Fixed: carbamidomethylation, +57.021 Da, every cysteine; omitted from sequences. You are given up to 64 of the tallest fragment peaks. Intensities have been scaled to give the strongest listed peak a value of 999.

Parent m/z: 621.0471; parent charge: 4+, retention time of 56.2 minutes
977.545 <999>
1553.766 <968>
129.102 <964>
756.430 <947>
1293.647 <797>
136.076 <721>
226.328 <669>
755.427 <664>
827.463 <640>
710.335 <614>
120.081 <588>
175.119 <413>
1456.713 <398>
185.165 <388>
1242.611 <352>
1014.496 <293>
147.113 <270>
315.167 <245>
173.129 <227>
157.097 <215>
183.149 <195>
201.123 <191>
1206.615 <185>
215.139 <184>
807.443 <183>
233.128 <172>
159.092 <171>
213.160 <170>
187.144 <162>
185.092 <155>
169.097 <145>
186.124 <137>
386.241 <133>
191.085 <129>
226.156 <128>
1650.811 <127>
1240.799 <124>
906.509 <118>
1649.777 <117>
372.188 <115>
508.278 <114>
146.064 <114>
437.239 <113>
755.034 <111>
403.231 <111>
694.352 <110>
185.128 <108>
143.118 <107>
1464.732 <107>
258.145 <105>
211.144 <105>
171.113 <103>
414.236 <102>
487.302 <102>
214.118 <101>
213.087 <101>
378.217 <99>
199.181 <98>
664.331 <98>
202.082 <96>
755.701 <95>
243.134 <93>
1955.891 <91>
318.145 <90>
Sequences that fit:
1. MSPPLEASDPYSNDPMRHPALR - highly likely
Modifications: none; Molecular formula: C106H165N31O34S2; Matched intensity: 30%; Cleavages seen: 8 of 21; Protein: Sulfite oxidase, mitochondrial (Suox, Q07116); Order not fixed by the main ion series: M1-S2, P3-L5, E6-D9, N13-D14, P15-L21
Labelled peaks:
977.545 <999> = y8+
1553.766 <968> = y13+
129.102 <964> = ?
756.430 <947> = ?
1293.647 <797> = y11+
136.076 <721> = immonium Y
226.328 <669> = ?
755.427 <664> = ?
827.463 <640> = ?
710.335 <614> = ?
120.081 <588> = ?
175.119 <413> = y1+
1456.713 <398> = y12+
185.165 <388> = ?
1242.611 <352> = ?
1014.496 <293> = ?
147.113 <270> = ?
315.167 <245> = ?
173.129 <227> = ?
157.097 <215> = ?
183.149 <195> = ?
201.123 <191> = ?
1206.615 <185> = y10+
215.139 <184> = ?
807.443 <183> = ?
233.128 <172> = ?
159.092 <171> = ?
213.160 <170> = ?
187.144 <162> = ?
185.092 <155> = ?
169.097 <145> = ?
186.124 <137> = ?
386.241 <133> = ?
191.085 <129> = a2+
226.156 <128> = ?
1650.811 <127> = ?
1240.799 <124> = ?
906.509 <118> = ?
1649.777 <117> = ?
372.188 <115> = ?
508.278 <114> = internal-PPLEA
146.064 <114> = ?
437.239 <113> = internal-PPLE
755.034 <111> = y20+++
403.231 <111> = ?
694.352 <110> = ?
185.128 <108> = ?
143.118 <107> = ?
1464.732 <107> = ?
258.145 <105> = ?
211.144 <105> = ?
171.113 <103> = ?
414.236 <102> = ?
487.302 <102> = ?
214.118 <101> = ?
213.087 <101> = ?
378.217 <99> = ?
199.181 <98> = ?
664.331 <98> = ?
202.082 <96> = ?
755.701 <95> = ?
243.134 <93> = ?
1955.891 <91> = y17+
318.145 <90> = ?

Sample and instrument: Sample from Rattus norvegicus. Experimental condition: strain: Brown Norway; material: visual cortex. Enzyme: trypsin. Run on Orbitrap Exploris 480.